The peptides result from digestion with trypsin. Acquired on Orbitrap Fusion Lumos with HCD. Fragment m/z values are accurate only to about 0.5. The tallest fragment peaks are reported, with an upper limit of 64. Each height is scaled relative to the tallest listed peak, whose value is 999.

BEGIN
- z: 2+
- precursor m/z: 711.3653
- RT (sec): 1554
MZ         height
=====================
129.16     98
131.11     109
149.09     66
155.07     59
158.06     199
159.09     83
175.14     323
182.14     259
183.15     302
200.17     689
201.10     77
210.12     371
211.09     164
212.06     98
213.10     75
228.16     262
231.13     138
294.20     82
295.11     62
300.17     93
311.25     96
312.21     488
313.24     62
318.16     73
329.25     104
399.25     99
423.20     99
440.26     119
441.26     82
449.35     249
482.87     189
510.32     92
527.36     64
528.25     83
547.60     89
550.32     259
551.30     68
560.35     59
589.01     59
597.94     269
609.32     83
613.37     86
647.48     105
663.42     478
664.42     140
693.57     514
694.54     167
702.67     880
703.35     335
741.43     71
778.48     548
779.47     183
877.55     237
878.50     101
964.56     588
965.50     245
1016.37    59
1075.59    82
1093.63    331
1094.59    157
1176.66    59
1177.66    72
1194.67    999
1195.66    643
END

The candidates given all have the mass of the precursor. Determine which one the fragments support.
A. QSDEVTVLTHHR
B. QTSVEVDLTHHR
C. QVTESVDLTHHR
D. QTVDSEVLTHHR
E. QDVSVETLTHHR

Candidate C. The matched b and y ions number 6 for A, 8 for B, 16 for C, 9 for D and 6 for E.

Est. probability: 99%
Interpreted peaks:
175.14  y1
312.21  y2
449.35  y3
550.32  y4
663.42  y5
778.48  y6
877.55  y7
964.56  y8
482.87  y8++
1093.63  y9
1194.67  y10
597.94  y10++
647.48  y11++
228.16  b2
329.25  b3
158.06  y1-NH3
294.20  y2-H2O
1075.59  y9-H2O
1176.66  y10-H2O
1177.66  y10-NH3
589.01  y10-H2O++
210.12  b2-H2O
311.25  b3-H2O
440.26  b4-H2O
527.36  b5-H2O
528.25  b5-NH3
741.43  b7-H2O
200.17  a2
702.67  prec-H2O++
551.30  y4 M+1
664.42  y5 M+1
779.47  y6 M+1
878.50  y7 M+1
965.50  y8 M+1
1094.59  y9 M+1
1195.66  y10 M+1